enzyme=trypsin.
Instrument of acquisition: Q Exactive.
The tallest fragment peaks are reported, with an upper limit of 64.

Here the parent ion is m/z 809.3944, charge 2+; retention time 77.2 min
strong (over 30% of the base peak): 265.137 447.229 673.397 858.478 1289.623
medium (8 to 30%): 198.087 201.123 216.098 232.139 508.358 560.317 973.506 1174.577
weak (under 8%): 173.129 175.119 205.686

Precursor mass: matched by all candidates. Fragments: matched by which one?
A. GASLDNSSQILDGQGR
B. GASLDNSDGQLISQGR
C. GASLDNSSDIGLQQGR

B
Matches (b and y ions) = 6 for A, 10 for B and 6 for C.

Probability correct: 0.99
Fragment matches: 173.129 = int SL-CO, 175.119 = y1, 198.087 = b3-H2O, 201.123 = int SL, 216.098 = b3, 232.139 = y2, 447.229 = y4, 560.317 = y5, 673.397 = y6, 858.478 = y8, 973.506 = y9, 1174.577 = y11, 1289.623 = y12